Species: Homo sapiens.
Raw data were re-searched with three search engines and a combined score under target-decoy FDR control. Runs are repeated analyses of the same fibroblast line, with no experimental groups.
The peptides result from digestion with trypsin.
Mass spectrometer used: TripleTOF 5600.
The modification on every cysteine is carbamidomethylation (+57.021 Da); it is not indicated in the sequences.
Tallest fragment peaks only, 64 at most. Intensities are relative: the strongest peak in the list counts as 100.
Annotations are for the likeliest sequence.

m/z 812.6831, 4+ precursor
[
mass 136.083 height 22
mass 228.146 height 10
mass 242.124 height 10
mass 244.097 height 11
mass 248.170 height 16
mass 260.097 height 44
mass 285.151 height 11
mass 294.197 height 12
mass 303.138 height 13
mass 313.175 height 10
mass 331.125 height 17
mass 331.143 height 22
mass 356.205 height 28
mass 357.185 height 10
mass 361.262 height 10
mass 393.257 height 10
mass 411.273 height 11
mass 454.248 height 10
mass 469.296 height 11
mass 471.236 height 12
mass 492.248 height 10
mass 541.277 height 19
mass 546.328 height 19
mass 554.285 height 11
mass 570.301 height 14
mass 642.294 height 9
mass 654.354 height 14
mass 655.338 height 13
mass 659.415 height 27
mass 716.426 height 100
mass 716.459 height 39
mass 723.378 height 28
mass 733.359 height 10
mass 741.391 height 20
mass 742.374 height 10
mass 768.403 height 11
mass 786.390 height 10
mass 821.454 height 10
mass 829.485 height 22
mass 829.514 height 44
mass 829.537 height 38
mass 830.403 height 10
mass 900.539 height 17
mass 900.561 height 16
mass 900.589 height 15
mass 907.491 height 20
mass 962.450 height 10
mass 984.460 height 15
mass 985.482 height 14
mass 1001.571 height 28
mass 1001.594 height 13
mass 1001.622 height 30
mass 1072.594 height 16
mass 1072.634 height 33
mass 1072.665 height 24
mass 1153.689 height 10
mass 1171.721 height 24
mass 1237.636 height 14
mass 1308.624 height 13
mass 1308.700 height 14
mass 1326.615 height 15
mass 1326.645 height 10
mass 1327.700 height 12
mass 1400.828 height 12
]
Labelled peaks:
331.125 b4
546.328 y5
659.415 y6
716.426 y7
723.378 b8-H2O
741.391 b8
821.454 y18-H2O²⁺
829.514 y8
900.561 y9
984.460 b10
1001.594 y10
1072.634 y11
1153.689 y12-H2O
1171.721 y12
1308.624 b14-H2O
1326.645 b14
1400.828 y15
Putative IDs:
  SGDAPLTVNELGTAYVSATTGAVATALGLNALTK	90%
PTMs: none
Matched intensity: 35%
Source protein: Sideroflexin-1 (SFXN1, Q9H9B4)
Location: 137-170
Observed mass: 3246.703 Da
Order not shown by the fragments: S1-A4, P5-V8, N9-E10, L11-A14, Y15-T19, T20-A22, N30-K34